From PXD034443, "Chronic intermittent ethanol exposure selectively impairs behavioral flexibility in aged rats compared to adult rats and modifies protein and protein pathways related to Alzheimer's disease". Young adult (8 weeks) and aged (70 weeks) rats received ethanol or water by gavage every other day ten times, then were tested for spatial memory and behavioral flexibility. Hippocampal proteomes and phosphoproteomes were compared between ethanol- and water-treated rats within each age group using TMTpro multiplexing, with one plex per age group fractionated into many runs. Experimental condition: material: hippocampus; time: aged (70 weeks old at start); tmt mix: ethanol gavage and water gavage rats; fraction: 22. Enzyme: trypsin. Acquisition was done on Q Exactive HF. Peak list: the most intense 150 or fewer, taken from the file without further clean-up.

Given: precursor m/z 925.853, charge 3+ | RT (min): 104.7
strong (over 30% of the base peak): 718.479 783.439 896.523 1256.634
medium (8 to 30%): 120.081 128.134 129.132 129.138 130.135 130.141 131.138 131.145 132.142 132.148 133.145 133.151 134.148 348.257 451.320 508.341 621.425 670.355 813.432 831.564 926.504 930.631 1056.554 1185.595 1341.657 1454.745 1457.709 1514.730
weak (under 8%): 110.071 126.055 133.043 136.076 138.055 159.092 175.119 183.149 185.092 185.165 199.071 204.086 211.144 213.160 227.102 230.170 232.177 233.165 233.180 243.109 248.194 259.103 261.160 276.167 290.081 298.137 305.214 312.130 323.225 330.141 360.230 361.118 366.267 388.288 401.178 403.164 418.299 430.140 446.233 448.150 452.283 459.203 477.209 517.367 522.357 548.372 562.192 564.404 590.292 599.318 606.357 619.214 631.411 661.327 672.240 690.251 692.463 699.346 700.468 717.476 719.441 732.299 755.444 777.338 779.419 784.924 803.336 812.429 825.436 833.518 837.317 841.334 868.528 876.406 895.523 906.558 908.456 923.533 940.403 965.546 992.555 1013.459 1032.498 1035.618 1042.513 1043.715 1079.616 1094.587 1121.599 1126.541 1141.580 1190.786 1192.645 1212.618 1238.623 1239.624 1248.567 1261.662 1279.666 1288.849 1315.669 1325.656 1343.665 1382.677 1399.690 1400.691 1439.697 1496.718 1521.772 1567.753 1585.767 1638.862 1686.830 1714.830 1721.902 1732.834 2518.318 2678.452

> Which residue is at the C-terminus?
That is lysine (K).

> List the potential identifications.
[TMTpro]-FM[Oxidation]ALIC[Carbamidomethyl]EASGGGAFLVLPLGK[TMTpro] (prob. 0.99)

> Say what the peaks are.
120.081 immonium F | 128.134 reporter | 129.132 reporter | 129.138 reporter | 130.135 reporter | 130.141 reporter | 131.138 reporter | 131.145 reporter | 132.142 reporter | 132.148 reporter | 133.043 immonium C(cam) | 133.145 reporter | 133.151 reporter | 134.148 reporter | 183.149 internal LP-CO | 185.165 internal LV-CO | 211.144 internal LP | 213.160 internal LV | 233.165 internal FL-CO | 243.109 internal GGGA | 259.103 internal SGGG | 261.160 internal FL | 290.081 internal C[Carbamidomethyl]E | 305.214 whole tag | 360.230 internal FLV | 361.118 internal C[Carbamidomethyl]EA | 403.164 internal IC[Carbamidomethyl]E | 448.150 internal C[Carbamidomethyl]EAS | 451.320 y1 | 452.283 b1 | 508.341 y2 | 522.357 y7 2+ | 599.318 b2 | 606.357 b3-CH4SO | 621.425 y3 | 631.411 y9 2+ | 670.355 b3 | 700.468 y4-H2O | 718.479 y4 | 719.441 b4-CH4SO | 755.444 a4 | 783.439 b4 | 831.564 y5 | 868.528 a5 | 896.523 b5 | 930.631 y6 | 992.555 b6-CH4SO | 1043.715 y7 | 1056.554 b6 | 1121.599 b7-CH4SO | 1185.595 b7 | 1190.786 y8 | 1238.623 b8-H2O | 1256.634 b8 | 1279.666 b9-CH4SO | 1315.669 a9 | 1325.656 b9-H2O | 1343.665 b9 | 1382.677 b10-H2O | 1439.697 b11-H2O | 1457.709 b11 | 1496.718 b12-H2O | 1514.730 b12 | 1521.772 b13-CH4SO | 1567.753 b13-H2O | 1585.767 b13 | 1714.830 b14-H2O | 1732.834 b14

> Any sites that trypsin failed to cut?
Missed sites: 0.

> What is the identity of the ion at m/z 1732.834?
The m/z 1732.834 peak is b14, meaning the first 14 residues (FMALICEASGGGAF), charge 1+.

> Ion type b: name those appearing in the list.
b1, b2, b3, b4, b5, b6, b7, b8, b9, b11, b12, b13 and b14.